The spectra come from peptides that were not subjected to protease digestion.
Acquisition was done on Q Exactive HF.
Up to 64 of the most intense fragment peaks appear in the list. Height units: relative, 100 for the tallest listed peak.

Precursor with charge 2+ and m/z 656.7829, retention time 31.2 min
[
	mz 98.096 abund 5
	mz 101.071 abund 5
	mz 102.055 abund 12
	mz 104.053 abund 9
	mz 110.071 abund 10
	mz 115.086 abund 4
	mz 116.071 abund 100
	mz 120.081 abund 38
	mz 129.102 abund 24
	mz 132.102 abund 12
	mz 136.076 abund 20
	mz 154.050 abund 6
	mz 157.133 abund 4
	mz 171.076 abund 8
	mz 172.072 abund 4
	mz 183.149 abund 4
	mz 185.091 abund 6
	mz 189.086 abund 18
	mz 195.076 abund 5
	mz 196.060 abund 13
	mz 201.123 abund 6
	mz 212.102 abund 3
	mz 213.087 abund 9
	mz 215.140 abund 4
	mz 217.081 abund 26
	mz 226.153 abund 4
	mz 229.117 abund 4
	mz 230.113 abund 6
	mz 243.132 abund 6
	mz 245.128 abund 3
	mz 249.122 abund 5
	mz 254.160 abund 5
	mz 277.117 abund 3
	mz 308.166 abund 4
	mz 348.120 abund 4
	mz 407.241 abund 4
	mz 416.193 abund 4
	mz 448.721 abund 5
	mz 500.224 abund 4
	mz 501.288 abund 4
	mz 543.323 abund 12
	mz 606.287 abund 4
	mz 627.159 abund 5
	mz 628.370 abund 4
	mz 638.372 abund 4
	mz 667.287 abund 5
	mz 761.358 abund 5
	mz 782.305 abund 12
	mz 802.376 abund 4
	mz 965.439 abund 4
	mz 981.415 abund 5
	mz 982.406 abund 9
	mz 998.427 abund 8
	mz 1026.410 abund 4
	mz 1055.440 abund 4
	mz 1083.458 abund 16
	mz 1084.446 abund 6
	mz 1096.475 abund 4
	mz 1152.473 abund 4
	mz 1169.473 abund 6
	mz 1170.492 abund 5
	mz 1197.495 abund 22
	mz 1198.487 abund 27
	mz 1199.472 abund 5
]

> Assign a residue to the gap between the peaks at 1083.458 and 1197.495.
The match is asparagine (N): gap 114.037, residue mass 114.043.

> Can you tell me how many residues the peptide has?
Number of residues: 11.

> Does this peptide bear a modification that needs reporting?
The answer is no.

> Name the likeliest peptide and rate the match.
SEMYRDPFGNP
ID confidence: very high, 99%

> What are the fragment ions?
102.06 -> immonium E, 104.05 -> immonium M, 116.07 -> y1, 120.08 -> immonium F, 136.08 -> immonium Y, 172.07 -> int GN, 189.09 -> a2, 212.10 -> y2-H2O, 213.09 -> y2-NH3, 217.08 -> b2, 230.11 -> y2, 245.13 -> int PF, 348.12 -> b3, 416.19 -> y4-H2O, 667.29 -> b5, 782.31 -> b6, 802.38 -> y7, 965.44 -> y8, 1083.46 -> b9, 1096.48 -> y9, 1197.50 -> b10